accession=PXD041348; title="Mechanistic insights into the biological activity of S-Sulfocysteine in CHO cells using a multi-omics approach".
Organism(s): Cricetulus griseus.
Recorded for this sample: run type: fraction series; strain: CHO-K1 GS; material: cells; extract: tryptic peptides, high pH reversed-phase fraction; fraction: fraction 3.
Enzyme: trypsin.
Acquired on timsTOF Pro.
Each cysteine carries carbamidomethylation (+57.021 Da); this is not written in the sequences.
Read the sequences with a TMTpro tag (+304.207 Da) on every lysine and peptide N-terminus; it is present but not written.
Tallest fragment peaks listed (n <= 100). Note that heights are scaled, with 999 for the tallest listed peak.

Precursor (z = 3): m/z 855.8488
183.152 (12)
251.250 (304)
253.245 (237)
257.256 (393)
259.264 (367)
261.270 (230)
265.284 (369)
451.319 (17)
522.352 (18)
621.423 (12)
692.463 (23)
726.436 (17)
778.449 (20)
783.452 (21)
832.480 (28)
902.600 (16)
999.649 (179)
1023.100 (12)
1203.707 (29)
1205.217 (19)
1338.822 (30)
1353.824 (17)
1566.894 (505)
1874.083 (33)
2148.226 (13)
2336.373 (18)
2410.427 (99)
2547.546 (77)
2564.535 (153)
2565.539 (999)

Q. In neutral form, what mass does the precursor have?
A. The m/z less the proton mass (1.00728), all multiplied by 3, is 2564.525 Da.

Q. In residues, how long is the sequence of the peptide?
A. 16 residues long.

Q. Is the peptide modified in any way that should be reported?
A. No, none.

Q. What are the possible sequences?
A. IASTLKDNDPPIAVAK
Conf.: high, 99%

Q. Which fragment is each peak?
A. y1 (451.319) | y2 (522.352) | y3 (621.423) | y4 (692.463) | y6 (902.600) | y7 (999.649) | y15 (2148.226) | b8^2 (726.436) | b9 (1566.894) | b10^2 (832.480) | b12 (1874.083) | prec (2565.539)

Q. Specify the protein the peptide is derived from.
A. Protein disulfide-isomerase (H671_8g19557, A0A061HWS2), residues 829 to 844 (other genes whose proteins hold it: 1).

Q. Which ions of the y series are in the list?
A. y1, y2, y3, y4, y6, y7 and y15.